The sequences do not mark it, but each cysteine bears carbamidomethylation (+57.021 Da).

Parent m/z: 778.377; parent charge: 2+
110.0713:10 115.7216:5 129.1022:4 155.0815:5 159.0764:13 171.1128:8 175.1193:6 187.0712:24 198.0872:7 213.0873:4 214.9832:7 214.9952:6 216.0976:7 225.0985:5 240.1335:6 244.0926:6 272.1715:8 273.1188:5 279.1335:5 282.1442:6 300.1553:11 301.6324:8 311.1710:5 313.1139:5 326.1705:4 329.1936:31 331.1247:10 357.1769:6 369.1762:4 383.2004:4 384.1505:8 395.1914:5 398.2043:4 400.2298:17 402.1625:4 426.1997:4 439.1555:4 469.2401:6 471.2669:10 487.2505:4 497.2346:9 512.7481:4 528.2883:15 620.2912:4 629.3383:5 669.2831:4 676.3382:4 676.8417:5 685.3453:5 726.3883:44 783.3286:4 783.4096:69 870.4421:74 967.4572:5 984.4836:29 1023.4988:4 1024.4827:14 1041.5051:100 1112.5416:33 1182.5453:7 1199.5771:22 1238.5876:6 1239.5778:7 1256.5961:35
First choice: GEIGSAGNSGPTGAAGPR
Certainty: 0.99
Runners-up: none in contention
Mods: none
Elemental formula: C62H102N22O25
Theoretical neutral mass: 1554.7386 Da
Intensity explained: 84%
Cleavages seen: 16 of 17
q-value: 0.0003
Order not fixed by the main ion series: G1-E2
Ions assigned:
y1	175.1193
y2	272.1715
y3	329.1936
y4	400.2298
y5	471.2669
y6	528.2883
y7	629.3383
y8	726.3883
y9	783.4096
y10	870.4421
y11	984.4836
y12	1041.5051
y13	1112.5416
y14	1199.5771
y15	1256.5961
y16 2+	685.3453
b2	187.0712
b3	300.1553
b4	357.1769
y4-NH3	383.2004
y11-NH3	967.4572
y12-H2O	1023.4988
y12-NH3	1024.4827
y12-NH3 2+	512.7481
y14-NH3	1182.5453
y15-H2O	1238.5876
y15-NH3	1239.5778
y15-NH3 2+	620.2912
y16-H2O 2+	676.3382
b3-H2O	282.1442
b5-H2O	426.1997
b6-H2O	497.2346
b8-NH3	669.2831
a2	159.0764
internal GP	155.0815
internal IG	171.1128
internal GSA-H2O	198.0872
internal GSA	216.0976
internal GSAG	273.1188
internal PTGAA	398.2043
y16-H2O 2+ 13C	676.8417

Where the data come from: The analysed material came from Xenopus laevis. Digestion: trypsin. Instrument used: Q Exactive HF-X. Fragmentation used: HCD.